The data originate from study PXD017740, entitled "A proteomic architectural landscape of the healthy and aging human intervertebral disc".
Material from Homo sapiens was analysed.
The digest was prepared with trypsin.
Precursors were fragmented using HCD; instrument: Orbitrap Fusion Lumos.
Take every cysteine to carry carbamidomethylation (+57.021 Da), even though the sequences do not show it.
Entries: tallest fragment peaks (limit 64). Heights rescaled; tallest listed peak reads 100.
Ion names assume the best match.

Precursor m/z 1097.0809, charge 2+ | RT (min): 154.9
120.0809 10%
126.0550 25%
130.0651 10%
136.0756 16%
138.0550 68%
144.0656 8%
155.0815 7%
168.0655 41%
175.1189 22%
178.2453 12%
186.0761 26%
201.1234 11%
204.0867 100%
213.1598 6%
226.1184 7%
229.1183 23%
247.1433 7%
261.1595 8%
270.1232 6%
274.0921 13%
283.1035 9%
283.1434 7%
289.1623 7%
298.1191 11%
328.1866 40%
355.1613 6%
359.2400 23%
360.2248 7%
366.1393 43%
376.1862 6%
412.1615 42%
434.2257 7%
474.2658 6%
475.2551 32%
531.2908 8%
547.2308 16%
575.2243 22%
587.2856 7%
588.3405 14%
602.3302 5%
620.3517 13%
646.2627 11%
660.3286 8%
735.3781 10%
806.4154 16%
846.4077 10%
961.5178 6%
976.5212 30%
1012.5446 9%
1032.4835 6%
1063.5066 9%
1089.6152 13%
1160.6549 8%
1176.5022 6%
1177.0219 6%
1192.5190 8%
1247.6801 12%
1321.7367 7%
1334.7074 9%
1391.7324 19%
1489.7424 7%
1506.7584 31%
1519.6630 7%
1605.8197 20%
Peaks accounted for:
m/z 328.1866: b3
m/z 475.2551: b4
m/z 1506.7584: y15
m/z 976.5212: y9
m/z 229.1183: b2
m/z 359.2400: y3
m/z 175.1189: y1
m/z 1605.8197: y16
m/z 1391.7324: y14
m/z 806.4154: y7
m/z 588.3405: b5
m/z 620.3517: y5
m/z 1089.6152: y10
m/z 1247.6801: y12
m/z 201.1234: a2
m/z 735.3781: y6
m/z 120.0809: imm F
m/z 1334.7074: y13
Plausible peptides:
1. DIVFLVDGSSALGLAN(deam)FNAIR (65%)
2. DIVFLVDGSSALGLANFN(deam)AIR (35%)
The site of the modification is ambiguous.
Species: Homo sapiens